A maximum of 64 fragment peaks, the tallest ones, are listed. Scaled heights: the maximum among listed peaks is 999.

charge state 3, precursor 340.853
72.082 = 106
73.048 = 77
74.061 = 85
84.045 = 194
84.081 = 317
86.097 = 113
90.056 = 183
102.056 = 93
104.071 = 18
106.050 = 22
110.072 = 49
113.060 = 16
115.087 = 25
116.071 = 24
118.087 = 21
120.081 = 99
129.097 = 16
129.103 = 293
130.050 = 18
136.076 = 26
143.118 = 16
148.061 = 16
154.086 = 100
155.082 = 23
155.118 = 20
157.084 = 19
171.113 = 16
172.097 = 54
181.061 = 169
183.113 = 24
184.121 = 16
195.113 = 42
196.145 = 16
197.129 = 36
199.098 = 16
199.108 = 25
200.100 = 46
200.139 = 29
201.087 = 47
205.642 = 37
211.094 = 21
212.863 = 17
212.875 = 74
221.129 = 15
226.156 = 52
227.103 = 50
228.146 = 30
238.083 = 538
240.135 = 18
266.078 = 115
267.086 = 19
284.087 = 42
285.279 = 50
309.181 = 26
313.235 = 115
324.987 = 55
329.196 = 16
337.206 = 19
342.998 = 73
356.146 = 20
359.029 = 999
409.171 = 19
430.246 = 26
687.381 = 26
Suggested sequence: KAFTKPEEA - 90%
PTMs: none | Elemental formula: C46H73N11O15 | Calculated monoisotopic mass: 1019.5288 Da | Backbone bonds with an ion: 3 of 8 | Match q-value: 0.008 | From protein: Trifunctional purine biosynthetic protein adenosine-3 (GART, P22102) | Residues: 125-133 | Taxon: Homo sapiens | Residues the ladder does not order: K1-A2, F3-P6
What each peak is:
74.061: Imm-T
84.045: Imm-E-H2O
84.081: Imm-K-NH3
90.056: y1
102.056: Imm-E
120.081: Imm-F
183.113: b2-NH3
200.139: b2
201.087: y2-H2O
329.196: b3-H2O
337.206: b6^2+
430.246: b4-H2O

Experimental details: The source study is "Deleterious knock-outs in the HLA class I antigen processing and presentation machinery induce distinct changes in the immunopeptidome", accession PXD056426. The sample under study is from Homo sapiens. Sample conditions: strain: HAP1; material: cultured cells; extract: HLA class I immunopeptides (W6/32 immunoprecipitation). Keep in mind that nobody digested this sample with a protease before measuring it. Fragmentation was carried out by HCD, with Q Exactive HF as the instrument.